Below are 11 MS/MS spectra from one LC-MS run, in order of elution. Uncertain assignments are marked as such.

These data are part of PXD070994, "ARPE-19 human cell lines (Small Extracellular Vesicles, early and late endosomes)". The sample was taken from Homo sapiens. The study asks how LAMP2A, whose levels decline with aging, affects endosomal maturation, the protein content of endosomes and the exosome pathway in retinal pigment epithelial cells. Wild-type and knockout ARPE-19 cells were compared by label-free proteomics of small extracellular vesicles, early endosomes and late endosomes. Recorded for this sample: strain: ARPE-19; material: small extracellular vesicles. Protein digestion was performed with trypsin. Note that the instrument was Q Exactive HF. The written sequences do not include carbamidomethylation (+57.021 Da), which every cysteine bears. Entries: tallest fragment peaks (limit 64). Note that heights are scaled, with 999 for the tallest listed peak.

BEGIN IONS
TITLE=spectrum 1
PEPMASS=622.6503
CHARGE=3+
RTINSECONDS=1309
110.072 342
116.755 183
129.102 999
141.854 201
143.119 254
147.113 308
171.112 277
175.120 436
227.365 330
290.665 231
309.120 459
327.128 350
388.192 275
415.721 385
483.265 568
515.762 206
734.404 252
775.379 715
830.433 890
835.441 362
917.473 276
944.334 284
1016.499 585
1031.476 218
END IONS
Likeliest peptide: RAPTGPPGTPGTPGCAATAK picked at isotope +1
Assignment confidence: fairly confident
Alternative assignments: none found
PTMs: only the fixed ones
Molecular formula: C78H129N25O26S
Ion assignments:
129.102	y1-H2O
775.379	y8
483.265	b5
835.441	b9
147.113	y1
388.192	y8++
734.404	b8
290.665	b6++
515.762	y11++

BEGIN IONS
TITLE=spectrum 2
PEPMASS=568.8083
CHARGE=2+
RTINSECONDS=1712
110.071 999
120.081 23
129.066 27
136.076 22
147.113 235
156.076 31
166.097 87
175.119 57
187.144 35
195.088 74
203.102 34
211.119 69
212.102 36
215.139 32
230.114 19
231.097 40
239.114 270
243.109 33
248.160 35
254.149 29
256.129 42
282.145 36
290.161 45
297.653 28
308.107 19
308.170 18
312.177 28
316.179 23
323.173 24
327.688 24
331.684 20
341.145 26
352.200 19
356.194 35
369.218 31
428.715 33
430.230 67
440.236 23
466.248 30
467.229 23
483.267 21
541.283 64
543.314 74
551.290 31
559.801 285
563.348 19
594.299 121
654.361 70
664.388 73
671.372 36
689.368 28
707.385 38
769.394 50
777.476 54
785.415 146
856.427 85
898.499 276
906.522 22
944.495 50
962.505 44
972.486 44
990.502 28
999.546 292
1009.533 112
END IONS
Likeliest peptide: HTLNQID[-18.0106]SVK
Assignment confidence: leaning
Alternative assignments: HTLNQIDS[-18.0106]VK, doubtful
The site of the modification is ambiguous.
Ion assignments (best match):
110.071	imm. H
999.546	y9
559.801	precursor-H2O++
898.499	y8
239.114	b2
147.113	y1
785.415	y7
594.299	b5
543.314	y5
211.119	a2
430.230	y4
962.505	a9
972.486	b9-H2O
707.385	b6
671.372	y6
356.194	internal LNQ
187.144	internal TL-CO
243.109	internal NQ
215.139	internal TL
689.368	b6-H2O
990.502	b9
297.653	b5++
352.200	b3

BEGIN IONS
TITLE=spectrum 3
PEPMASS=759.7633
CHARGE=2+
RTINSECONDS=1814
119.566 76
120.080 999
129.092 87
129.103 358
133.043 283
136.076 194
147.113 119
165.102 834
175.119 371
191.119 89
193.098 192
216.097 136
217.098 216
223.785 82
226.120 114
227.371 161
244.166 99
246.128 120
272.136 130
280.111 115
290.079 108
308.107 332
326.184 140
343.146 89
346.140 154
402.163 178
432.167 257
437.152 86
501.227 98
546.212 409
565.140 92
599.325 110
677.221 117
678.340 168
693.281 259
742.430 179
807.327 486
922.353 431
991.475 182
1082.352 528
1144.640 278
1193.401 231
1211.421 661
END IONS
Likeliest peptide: FCECDNFNCD[-18.0106]R
Assignment confidence: fairly confident
Alternative assignments: none found
PTMs: dehydration on D10
Molecular formula: C60H83N19O22S3
Ion assignments:
120.080	imm. F
1211.421	y9
807.327	y6
922.353	y7
546.212	y4
175.119	y1
308.107	b2
133.043	imm. C(cam)
693.281	y5
432.167	y3
1193.401	y9-H2O
272.136	y2
677.221	y10-H2O++
280.111	a2
290.079	internal CE
565.140	internal CECD
437.152	b3

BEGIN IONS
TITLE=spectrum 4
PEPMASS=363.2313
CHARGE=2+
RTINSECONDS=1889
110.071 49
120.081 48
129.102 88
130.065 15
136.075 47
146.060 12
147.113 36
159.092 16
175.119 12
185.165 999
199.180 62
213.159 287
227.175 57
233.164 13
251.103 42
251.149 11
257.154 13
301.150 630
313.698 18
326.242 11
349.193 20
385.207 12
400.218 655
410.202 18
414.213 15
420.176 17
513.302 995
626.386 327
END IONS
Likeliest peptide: VLLVD[-18.0106]GK
Assignment confidence: fairly confident
Alternative assignments: none found
PTMs: dehydration on D5
Molecular formula: C34H60N8O9
Ion assignments:
185.165	a2
513.302	y5
400.218	y4
301.150	y3
626.386	y6
213.159	b2
129.102	y1-H2O
199.180	internal LL-CO
227.175	internal LL
147.113	y1
313.698	y6++
257.154	y5++
326.242	b3

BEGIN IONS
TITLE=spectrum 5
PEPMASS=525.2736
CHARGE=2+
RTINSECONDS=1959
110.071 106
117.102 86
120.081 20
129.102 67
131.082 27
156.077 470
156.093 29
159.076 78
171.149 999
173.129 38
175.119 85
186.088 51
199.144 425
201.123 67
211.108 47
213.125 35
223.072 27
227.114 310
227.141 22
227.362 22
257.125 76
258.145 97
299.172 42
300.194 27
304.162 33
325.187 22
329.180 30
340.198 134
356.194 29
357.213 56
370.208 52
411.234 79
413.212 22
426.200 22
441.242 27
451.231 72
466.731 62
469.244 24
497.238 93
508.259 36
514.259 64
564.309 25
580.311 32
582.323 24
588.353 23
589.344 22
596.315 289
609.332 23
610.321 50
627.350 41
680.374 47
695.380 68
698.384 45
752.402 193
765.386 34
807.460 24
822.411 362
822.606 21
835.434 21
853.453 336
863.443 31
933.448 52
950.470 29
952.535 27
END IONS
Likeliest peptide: VQGSNIFER
Assignment confidence: fairly confident
Alternative assignments: none found
PTMs: none
Molecular formula: C45H72N14O15
Ion assignments:
822.411	y7
175.119	y1
451.231	y3
466.731	y8-H2O++
933.448	y8-NH3
211.108	b2-NH3
765.386	y6
304.162	y2
950.470	y8
564.309	y4
120.081	imm. F

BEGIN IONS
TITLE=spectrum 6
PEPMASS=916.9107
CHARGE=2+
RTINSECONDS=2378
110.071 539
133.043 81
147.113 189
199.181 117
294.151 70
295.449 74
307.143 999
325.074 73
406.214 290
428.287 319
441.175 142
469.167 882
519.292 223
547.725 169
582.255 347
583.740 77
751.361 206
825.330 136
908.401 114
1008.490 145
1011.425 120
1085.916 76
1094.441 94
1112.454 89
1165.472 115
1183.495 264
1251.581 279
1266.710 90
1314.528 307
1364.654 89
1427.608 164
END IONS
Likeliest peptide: [+27.9949]-SSEHINEGETAMLVCK
Assignment confidence: tentative
Alternative assignments: S[+27.9949]SEHINEGETAMLVCK, doubtful; SS[+27.9949]EHINEGETAMLVCK, doubtful
The site of the modification is ambiguous.
Ion assignments (best match):
307.143	y2
469.167	b4
110.071	imm. H
582.255	b5
1314.528	b12
406.214	y3
1251.581	y11
1183.495	b11
519.292	y4
751.361	y13++
147.113	y1
547.725	b10-H2O++
1427.608	b13
1008.490	y9
441.175	a4
825.330	b7
1165.472	b11-H2O
908.401	precursor-NH3++
1094.441	b10-H2O
1112.454	b10
1364.654	y12
133.043	imm. C(cam)
583.740	b11-NH3++

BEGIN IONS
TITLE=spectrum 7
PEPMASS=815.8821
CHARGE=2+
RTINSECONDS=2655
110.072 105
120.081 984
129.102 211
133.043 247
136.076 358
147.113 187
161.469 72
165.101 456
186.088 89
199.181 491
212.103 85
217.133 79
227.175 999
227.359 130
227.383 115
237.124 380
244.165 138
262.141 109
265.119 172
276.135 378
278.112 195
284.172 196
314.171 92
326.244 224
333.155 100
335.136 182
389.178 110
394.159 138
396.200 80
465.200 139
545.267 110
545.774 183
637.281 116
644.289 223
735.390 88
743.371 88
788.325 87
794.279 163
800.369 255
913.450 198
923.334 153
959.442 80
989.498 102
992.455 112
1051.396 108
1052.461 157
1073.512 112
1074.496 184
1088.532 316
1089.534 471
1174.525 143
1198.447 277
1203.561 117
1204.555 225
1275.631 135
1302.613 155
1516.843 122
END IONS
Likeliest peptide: TYEAIGEM[+15.9949]FAEQPK picked at isotope +1
Assignment confidence: tentative
Alternative assignments: none found
Ion assignments:
120.081	imm. F
237.124	a2
136.076	imm. Y
129.102	y1-H2O
147.113	y1
265.119	b2
1052.461	y9
465.200	b4
394.159	b3
244.165	y2
314.171	internal EAI

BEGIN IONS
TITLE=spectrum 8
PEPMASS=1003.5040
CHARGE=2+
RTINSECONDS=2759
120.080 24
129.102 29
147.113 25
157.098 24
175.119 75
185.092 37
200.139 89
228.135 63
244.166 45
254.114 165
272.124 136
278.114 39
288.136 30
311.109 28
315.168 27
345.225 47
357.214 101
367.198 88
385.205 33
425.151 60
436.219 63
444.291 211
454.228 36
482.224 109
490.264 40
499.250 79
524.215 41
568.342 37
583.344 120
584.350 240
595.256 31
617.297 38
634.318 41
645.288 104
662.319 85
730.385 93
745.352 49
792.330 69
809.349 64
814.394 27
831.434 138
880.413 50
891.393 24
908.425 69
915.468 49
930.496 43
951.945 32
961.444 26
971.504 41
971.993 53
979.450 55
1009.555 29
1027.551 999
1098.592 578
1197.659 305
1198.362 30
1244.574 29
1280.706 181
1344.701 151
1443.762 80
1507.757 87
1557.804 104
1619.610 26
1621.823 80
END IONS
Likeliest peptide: PSSINYM[+15.9949]VAPVTGNDVGIR
Assignment confidence: confident
Alternative assignments: none found
PTMs: oxidation on M7
Molecular formula: C86H140N24O29S
Ion assignments:
1027.551	y10
1098.592	y11
1197.659	y12
444.291	y4
254.114	b3-H2O
1344.701	y13
831.434	y8
272.124	b3
482.224	b5-NH3
1557.804	y15-CH4SO
645.288	b6-NH3
357.214	a4
730.385	y7
200.139	internal IN-CO
367.198	b4-H2O
1507.757	y14
662.319	b6
1621.823	y15
1443.762	y14-CH4SO
499.250	b5
175.119	y1
908.425	b8
792.330	b7-NH3
809.349	b7
228.135	internal IN
425.151	internal NYM[+15.9949]
979.450	b9
745.352	b7-CH4SO
345.225	y3
930.496	y9
971.504	precursor-CH4SO++
524.215	internal NYM[+15.9949]V
634.318	a6
278.114	internal NY
185.092	b2
385.205	b4
1009.555	y10-H2O
315.168	internal SIN
814.394	y8-NH3
961.444	b9-H2O
891.393	b8-NH3
157.098	a2

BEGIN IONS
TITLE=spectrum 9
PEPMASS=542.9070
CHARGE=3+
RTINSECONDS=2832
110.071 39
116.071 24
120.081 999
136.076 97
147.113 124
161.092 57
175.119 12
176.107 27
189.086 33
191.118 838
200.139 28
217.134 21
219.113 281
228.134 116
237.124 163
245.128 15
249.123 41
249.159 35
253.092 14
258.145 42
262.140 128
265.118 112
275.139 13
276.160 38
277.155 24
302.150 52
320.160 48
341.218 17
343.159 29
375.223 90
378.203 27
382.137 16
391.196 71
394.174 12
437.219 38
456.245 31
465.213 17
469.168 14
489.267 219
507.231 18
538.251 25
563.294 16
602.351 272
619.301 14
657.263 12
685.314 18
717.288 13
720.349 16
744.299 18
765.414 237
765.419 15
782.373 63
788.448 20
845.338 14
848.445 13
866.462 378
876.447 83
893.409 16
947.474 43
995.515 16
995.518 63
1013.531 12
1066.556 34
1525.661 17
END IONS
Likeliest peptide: TSEDHFQPFFN[+0.9840]EK
Assignment confidence: fairly confident
Alternative assignments: none found
PTMs: deamidation on N11
Molecular formula: C74H99N17O25
Ion assignments:
120.081	imm. F
147.113	y1
782.373	y6
161.092	a2
258.145	y2-H2O
110.071	imm. H
276.160	y2
189.086	b2
343.159	y5++
538.251	y4
685.314	y5
1525.661	y12
382.137	internal EDH
893.409	y7-NH3
469.168	internal SEDH
845.338	b7
717.288	b6

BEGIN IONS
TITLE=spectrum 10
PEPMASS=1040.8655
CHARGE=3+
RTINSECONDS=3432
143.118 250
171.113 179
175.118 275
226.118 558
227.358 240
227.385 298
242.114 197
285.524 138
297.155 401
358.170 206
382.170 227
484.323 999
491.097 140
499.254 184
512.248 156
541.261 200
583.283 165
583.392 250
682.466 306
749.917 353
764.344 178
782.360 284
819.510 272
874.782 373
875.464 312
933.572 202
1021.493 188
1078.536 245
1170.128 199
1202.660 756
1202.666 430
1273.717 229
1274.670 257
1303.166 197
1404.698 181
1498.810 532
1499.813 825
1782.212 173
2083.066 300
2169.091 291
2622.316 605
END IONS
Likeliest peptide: VASGPSPGEGISPQSAQAPQAPGDNHVVPVLR picked at isotope +1
Assignment confidence: tentative
Alternative assignments: VASGPSPGEGISPQ[+0.9840]SAQAPQAPGDNHVVPVLR, doubtful; VASGPSPGEGISPQSAQ[+0.9840]APQAPGDNHVVPVLR, doubtful
Ion assignments (best match):
484.323	y4
1499.813	y14 isotope
226.118	internal PQ
1498.810	y14
1202.666	y11
297.155	b4-H2O
749.917	y14++
682.466	y6
782.360	b9
175.118	y1
819.510	y7
583.392	y5
143.118	a2
1273.717	y12
358.170	internal SAQA
933.572	y8
541.261	internal PGEGIS
242.114	internal SGP
1021.493	b12-H2O
499.254	b6
1404.698	b16-H2O
171.113	b2
764.344	b9-H2O
583.283	internal PQSAQA
512.248	internal PQSAQ

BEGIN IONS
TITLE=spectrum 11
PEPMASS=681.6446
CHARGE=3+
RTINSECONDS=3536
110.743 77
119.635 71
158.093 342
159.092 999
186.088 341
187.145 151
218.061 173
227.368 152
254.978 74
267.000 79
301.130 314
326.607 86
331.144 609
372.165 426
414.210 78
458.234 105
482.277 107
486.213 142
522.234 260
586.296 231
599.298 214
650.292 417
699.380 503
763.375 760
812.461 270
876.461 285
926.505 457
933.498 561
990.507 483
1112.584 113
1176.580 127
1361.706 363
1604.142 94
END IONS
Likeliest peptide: EQVEQVCAVQQAESHGDK picked at isotope +1
Assignment confidence: doubtful
Alternative assignments: none found
Ion assignments:
372.165	y7++
486.213	b4